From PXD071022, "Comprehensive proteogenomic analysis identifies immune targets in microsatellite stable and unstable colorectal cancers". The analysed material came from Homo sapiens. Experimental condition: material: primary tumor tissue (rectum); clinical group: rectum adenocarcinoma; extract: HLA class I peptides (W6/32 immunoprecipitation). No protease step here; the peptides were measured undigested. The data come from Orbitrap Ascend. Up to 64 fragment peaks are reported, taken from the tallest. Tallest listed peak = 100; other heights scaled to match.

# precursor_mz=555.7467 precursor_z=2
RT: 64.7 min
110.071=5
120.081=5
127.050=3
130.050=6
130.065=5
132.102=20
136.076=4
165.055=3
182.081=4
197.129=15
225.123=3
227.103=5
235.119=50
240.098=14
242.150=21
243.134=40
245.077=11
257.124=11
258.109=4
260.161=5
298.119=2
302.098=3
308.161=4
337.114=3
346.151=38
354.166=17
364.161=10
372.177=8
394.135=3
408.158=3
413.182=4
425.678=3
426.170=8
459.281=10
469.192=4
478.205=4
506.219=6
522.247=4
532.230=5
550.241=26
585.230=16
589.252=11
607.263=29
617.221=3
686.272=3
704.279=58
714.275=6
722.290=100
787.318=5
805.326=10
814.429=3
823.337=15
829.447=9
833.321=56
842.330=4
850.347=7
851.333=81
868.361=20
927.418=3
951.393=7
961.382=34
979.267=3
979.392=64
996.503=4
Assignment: HPEWGDEQL (99%)
PTMs: none; Chemical formula: C49H67N13O17; Precursor error: +1.0 ppm; Explained intensity: 80%; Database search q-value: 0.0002; Neutral mass: 1109.479 Da; Order not fixed by the main ion series: H1-P2
Annotation: immonium H = 110.07, y1 = 132.10, int PE = 227.10, b2 = 235.12, int EQ-H2O = 240.10, y2-H2O = 242.15, y2-NH3 = 243.13, int DE = 245.08, int EQ = 258.11, y2 = 260.16, int GDE = 302.10, b3-H2O = 346.15, b3 = 364.16, y3-NH3 = 372.18, int PEW = 413.18, b7 2+ = 426.17, a4 = 522.25, b4-H2O = 532.23, b4 = 550.24, int PEWGD = 585.23, b5-H2O = 589.25, b5 = 607.26, b6-H2O = 704.28, int PEWGDE = 714.28, b6 = 722.29, a7 = 823.34, b7-H2O = 833.32, b7 = 851.33, a8 = 951.39, b8-H2O = 961.38, b8 = 979.39